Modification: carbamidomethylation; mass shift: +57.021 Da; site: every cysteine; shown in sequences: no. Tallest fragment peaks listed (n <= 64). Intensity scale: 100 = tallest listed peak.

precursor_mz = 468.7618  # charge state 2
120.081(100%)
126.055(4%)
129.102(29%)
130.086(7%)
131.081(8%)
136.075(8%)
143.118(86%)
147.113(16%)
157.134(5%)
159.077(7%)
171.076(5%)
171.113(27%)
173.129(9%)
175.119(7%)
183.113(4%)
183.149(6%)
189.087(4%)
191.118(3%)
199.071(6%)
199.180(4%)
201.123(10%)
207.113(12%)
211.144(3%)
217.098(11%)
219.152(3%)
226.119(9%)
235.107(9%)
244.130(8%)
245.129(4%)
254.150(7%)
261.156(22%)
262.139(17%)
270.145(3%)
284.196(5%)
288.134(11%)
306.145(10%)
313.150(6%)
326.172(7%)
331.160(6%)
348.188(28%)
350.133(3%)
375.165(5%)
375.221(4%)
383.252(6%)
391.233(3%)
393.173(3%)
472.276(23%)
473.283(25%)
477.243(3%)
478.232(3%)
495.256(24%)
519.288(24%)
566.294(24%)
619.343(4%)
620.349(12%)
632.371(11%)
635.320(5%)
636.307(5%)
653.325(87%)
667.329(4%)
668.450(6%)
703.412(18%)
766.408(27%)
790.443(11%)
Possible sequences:
- GLISAFSNK (firm, 99%)
Molecular formula: C42H69N11O13
Theoretical neutral mass: 935.5076 Da
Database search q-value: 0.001
Termini: one end was not made by the enzyme
Order not shown by the fragments: G1-L2
Peaks accounted for: y1 = 147.113; y2 = 261.156; y3 = 348.188; y4 = 495.256; y5 = 566.294; y6 = 653.325; y7 = 766.408; b2 = 171.113; b3 = 284.196; y1-H2O = 129.102; y1-NH3 = 130.086; y2-NH3 = 244.130; y3-NH3 = 331.160; y4-H2O = 477.243; y4-NH3 = 478.232; y6-H2O = 635.320; a2 = 143.118; int. SA-CO = 131.081; int. SA = 159.077; int. IS-CO = 173.129; int. IS-H2O = 183.113; int. IS = 201.123; int. FS-CO = 207.113; int. FS-H2O = 217.098; int. FS = 235.107; int. SAF-H2O = 288.134; int. SAF = 306.145; int. SAFS = 393.173; immonium F = 120.081

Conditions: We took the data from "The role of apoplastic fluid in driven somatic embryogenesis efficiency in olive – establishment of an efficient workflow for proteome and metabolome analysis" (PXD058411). Organism: Olea europaea subsp. europaea. Experimental condition: strain: cultivar Galega vulgar, embryogenic line; material: conditioned culture medium (secretome). Proteins were proteolysed with trypsin. What were the spectra measured on? Orbitrap Exploris 240.